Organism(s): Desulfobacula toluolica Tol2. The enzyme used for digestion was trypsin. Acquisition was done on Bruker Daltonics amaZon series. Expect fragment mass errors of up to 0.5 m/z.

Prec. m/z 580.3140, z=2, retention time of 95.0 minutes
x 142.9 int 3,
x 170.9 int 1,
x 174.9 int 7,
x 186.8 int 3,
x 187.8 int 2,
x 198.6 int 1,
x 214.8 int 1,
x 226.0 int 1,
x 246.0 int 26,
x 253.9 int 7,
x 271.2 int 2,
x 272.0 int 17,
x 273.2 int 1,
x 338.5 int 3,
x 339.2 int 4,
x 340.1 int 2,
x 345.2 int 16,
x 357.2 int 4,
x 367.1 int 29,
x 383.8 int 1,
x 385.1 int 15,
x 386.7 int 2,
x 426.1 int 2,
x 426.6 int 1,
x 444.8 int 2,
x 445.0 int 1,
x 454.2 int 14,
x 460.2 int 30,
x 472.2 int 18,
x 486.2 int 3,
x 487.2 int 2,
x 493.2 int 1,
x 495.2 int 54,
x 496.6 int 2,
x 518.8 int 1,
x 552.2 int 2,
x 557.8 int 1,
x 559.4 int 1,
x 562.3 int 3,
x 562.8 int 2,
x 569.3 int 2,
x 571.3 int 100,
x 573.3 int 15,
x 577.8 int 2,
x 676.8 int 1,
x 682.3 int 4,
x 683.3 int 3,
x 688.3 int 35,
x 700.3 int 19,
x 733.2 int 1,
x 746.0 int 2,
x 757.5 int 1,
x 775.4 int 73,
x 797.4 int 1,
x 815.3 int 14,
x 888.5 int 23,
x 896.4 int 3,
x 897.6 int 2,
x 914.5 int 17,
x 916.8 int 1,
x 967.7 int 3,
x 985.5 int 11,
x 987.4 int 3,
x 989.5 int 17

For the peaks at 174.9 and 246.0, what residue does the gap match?
A residue mass of 71.0, that of alanine (A), matches the observed gap of 71.1.

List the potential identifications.
1) GITISDLDVAR | 0.99

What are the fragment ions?
174.9: y1
246.0: y2
272.0: b3
345.2: y3
357.2: a4
367.1: b4-H2O
385.1: b4
454.2: b5-H2O
460.2: y4
472.2: b5
486.2: y9-H2O^2+
495.2: y9^2+
571.3: p-H2O^2+
573.3: y5
682.3: b7-H2O
688.3: y6
700.3: b7
775.4: y7
815.3: b8
888.5: y8
896.4: b9-H2O
897.6: b9-H2O isotope
914.5: b9
985.5: b10
989.5: y9

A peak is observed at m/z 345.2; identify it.
The ion observed at m/z 345.2 is y3. It represents the last 3 residues (VAR), charge 1+.

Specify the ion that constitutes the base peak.
The signal at m/z 571.3 is annotated p-H2O^2+: the whole peptide after loss of water.

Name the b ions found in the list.
b3, b4, b5, b7, b8, b9 and b10.

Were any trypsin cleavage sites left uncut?
It has none.